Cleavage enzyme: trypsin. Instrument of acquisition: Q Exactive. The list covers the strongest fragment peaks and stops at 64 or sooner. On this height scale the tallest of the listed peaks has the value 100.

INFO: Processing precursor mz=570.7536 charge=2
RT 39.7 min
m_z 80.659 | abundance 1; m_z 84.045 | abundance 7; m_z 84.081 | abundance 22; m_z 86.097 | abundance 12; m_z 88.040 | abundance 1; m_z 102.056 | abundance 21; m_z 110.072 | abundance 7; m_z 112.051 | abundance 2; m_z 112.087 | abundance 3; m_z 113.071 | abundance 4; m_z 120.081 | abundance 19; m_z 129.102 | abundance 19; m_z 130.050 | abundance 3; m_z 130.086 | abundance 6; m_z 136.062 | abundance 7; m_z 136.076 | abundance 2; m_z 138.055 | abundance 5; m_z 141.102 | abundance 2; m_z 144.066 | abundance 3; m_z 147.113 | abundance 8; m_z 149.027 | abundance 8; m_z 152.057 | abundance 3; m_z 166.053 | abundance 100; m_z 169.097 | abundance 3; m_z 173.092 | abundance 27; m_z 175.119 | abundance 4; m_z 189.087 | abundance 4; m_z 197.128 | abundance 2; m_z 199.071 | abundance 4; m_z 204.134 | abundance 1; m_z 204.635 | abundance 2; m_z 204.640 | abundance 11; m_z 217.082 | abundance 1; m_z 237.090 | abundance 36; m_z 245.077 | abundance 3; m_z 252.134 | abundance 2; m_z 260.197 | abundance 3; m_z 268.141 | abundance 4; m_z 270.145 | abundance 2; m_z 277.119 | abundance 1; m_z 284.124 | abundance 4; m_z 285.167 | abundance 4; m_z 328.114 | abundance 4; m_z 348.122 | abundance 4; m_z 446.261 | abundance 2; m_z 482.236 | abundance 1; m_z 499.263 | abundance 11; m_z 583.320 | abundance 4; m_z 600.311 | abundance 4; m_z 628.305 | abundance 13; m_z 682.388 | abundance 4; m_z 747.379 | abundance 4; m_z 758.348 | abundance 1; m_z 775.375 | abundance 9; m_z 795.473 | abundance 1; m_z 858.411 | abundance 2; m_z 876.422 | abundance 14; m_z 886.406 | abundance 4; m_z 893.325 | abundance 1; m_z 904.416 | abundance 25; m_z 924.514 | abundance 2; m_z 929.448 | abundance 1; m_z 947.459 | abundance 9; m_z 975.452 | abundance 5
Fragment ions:
166.053 → y1
237.090 → y2
285.167 → b2
499.263 → b4
628.305 → b5
775.375 → b6
904.416 → b7
975.452 → b8
173.092 → y2-CH4SO
348.122 → y3-H2O
268.141 → b2-NH3
482.236 → b4-NH3
758.348 → b6-NH3
886.406 → b7-H2O
600.311 → a5
747.379 → a6
876.422 → a7
947.459 → a8
217.082 → int(DE-CO)
245.077 → int(DE)
277.119 → int(EF)
84.045 → Imm-E-H2O
88.040 → Imm-D
102.056 → Imm-E
112.087 → Imm-R-NH3
120.081 → Imm-F
Candidate peptides:
* QRVDEFEAM[Oxidation] | firm
Mods: oxidation on M9 | Theoretical neutral mass: 1139.4917 Da | Precursor error: +0.8 ppm | Intensity explained: 65% | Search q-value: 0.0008 | Stretches of unproven order: Q1-R2, V3-D4